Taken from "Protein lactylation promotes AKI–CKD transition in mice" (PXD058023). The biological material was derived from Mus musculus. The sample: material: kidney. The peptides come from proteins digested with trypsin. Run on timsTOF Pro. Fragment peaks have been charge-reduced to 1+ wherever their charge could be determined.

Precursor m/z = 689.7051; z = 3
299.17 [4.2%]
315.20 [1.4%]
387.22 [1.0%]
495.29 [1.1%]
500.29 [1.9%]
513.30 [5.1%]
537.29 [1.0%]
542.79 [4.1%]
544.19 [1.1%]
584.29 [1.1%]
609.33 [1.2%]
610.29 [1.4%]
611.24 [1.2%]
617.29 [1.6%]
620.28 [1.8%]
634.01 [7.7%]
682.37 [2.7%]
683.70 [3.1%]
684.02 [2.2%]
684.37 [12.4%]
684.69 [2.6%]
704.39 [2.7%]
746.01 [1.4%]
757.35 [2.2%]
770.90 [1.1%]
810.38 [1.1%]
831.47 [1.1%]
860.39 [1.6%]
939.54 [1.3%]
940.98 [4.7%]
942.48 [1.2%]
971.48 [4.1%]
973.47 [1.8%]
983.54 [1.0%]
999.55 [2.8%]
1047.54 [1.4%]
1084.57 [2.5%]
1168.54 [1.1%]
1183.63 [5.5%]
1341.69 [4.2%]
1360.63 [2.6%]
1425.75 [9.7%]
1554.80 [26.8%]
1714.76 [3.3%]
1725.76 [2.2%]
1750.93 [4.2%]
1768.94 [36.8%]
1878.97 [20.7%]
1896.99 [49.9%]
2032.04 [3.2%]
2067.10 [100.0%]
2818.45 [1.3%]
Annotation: 620.28: y6; 757.35: y7 +H; 971.48: y9 +LT; 1084.57: y10 +L; 542.79: y10 2+; 1183.63: y11 +V; 1425.75: y13 +EI; 1554.80: y14 +E; 1768.94: y15 +K[hydroxyisobutyryl]; 1896.99: y16 +Q; 299.17: b3 +GLQ; 513.30: b4 +K[hydroxyisobutyryl]; 983.54: b8; 1750.93: y15-H2O; 1878.97: y16-H2O; 495.29: b4-H2O; 683.70: prec-H2O 3+; 2067.10: prec
Assignment: GLQK[hydroxyisobutyryl]EEIVLLTHGDSVDK [0.90]
Mods: hydroxyisobutyrylation on K4 | Calculated monoisotopic mass: 2066.0895 Da | Matched intensity: 78% | From protein: GMP synthase [glutamine-hydrolyzing] (Gmps, Q3THK7) | Position in protein: 142-159 | Species: Mus musculus | Observed mass: 2066.093 Da | Residues whose order the peaks leave open: G1-L2, E6-I7, L10-T11, G13-K18